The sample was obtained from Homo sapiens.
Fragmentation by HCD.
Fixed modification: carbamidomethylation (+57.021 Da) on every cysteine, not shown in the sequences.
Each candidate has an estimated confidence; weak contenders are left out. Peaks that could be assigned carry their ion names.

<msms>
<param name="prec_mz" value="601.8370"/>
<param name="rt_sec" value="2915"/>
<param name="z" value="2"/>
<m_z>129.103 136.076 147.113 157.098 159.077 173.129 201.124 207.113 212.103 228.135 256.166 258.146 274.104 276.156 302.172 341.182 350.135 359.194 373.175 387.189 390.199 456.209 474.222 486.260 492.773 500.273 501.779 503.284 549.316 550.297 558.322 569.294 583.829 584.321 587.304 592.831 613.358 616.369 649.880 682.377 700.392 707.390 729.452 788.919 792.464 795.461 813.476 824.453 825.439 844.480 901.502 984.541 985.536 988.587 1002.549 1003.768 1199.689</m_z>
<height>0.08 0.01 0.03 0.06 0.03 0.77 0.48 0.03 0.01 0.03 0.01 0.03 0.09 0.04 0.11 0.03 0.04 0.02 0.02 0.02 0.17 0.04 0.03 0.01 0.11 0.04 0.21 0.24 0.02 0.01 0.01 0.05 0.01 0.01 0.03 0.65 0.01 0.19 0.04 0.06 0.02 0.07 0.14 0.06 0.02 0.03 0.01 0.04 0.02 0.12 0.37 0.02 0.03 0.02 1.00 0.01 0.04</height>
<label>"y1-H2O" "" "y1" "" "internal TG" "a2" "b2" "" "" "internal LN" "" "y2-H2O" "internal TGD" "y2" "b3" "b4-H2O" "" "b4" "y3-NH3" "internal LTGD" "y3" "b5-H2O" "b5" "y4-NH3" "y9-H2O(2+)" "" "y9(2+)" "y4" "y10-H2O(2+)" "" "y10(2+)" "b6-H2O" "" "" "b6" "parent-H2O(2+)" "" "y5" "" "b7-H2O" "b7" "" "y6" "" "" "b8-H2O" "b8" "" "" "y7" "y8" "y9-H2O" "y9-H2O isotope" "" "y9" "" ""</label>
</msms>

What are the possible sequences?
SLTGDLLLNEK
Estimated confidence: 99%
Could also be: none

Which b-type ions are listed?
b2, b3, b4, b5, b6, b7 and b8.

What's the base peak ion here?
The peak at m/z 1002.549 is the ion y9, which here means the last 9 residues (TGDLLLNEK), charge 1+.

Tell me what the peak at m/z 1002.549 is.
m/z 1002.549 is labelled y9, which refers to the last 9 residues (TGDLLLNEK), charge 1+.